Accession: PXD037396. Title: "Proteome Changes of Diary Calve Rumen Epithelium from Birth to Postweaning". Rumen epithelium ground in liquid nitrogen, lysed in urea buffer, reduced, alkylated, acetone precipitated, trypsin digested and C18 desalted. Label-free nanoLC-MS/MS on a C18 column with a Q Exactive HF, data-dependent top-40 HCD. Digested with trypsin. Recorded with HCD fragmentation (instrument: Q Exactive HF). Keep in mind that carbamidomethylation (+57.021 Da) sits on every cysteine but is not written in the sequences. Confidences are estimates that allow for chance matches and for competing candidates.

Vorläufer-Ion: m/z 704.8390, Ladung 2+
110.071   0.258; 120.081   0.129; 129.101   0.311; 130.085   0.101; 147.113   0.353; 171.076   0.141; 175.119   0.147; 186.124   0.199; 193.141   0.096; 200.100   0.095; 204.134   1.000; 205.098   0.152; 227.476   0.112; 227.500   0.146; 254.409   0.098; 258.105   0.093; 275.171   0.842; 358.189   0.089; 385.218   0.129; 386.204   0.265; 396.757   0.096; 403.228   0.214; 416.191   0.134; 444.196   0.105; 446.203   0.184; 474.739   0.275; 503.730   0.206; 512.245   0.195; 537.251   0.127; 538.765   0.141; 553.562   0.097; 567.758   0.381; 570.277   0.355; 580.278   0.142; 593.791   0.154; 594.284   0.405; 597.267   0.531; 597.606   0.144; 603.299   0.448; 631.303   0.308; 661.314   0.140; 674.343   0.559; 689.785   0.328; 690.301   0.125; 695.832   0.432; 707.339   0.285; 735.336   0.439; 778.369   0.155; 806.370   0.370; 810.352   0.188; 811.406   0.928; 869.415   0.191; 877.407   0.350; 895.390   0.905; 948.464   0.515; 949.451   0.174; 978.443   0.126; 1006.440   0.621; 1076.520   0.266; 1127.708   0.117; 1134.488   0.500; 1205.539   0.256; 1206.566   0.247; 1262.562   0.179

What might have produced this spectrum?
FGQGAHHAAEQAGK
Estimated probability: 99%

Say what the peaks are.
147.11	y1 +K
204.13	y2 +G
275.17	y3 +A
403.23	y4 +Q
603.30	y6 +AE
674.34	y7 +A
811.41	y8 +H
948.46	y9 +H
474.74	y9²⁺
1076.52	y11 +GA
538.77	y11²⁺
631.30	y13²⁺ +GQ
205.10	b2 +FG
735.34	b7
806.37	b8 +A
877.41	b9 +A
1006.44	b10 +E
503.73	b10²⁺
1134.49	b11 +Q
567.76	b11²⁺
1205.54	b12 +A
1262.56	b13 +G
129.10	y1-H2O
130.09	y1-NH3
186.12	y2-H2O
385.22	y4-H2O
386.20	y4-NH3
593.79	y12-H2O²⁺
594.28	y12-NH3²⁺
707.34	a7
778.37	a8
695.83	prec-H2O²⁺
110.07	H immonium
120.08	F immonium

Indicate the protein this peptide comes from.
Suprabasin (SBSN, A6QQF6), residues 421 to 434.

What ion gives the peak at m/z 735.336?
m/z 735.336 = b7; the first 7 residues (FGQGAHH), charge 1+.